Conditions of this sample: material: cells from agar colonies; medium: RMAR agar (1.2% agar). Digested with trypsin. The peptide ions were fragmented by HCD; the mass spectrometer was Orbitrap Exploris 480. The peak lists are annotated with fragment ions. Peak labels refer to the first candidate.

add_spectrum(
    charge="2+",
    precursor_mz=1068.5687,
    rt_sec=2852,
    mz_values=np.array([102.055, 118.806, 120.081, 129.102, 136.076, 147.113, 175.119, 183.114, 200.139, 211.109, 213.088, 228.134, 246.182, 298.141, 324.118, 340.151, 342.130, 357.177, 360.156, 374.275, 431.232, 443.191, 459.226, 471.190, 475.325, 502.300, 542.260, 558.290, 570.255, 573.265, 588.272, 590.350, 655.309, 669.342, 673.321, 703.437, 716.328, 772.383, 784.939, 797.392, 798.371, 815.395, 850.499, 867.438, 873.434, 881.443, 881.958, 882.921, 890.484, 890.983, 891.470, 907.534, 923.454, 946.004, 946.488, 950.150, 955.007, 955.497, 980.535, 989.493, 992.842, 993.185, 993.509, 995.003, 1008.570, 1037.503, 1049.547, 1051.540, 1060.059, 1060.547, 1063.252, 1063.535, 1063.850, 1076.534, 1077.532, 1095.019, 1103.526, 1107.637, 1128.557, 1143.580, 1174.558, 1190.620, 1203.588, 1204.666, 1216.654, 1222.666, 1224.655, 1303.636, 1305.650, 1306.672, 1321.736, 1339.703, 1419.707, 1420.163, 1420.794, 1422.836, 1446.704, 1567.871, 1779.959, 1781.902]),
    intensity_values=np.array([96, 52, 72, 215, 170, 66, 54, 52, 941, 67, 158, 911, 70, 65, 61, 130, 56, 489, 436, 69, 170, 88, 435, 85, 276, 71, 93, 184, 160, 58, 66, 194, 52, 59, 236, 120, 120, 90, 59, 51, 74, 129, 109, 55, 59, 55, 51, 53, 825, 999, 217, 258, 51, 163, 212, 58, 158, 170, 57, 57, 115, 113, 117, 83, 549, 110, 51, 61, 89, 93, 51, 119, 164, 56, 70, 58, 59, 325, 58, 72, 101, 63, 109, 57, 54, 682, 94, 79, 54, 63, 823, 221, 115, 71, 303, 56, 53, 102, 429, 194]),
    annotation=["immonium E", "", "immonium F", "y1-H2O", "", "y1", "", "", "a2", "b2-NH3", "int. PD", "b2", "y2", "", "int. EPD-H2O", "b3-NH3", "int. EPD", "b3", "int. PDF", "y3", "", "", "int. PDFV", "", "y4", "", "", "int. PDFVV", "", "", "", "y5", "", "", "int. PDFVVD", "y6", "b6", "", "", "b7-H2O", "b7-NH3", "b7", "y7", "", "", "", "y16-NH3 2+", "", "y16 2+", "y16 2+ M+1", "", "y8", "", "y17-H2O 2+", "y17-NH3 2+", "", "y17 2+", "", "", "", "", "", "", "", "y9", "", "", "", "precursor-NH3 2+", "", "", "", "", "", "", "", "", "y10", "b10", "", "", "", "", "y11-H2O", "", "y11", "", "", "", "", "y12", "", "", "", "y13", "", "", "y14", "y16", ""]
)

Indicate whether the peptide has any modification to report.
No modification to report.

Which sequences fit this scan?
NIEPDFVVDVTGFIDTKVK, 0.99

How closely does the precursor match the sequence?
Theoretical m/z 1068.5648; mass error +3.7 ppm.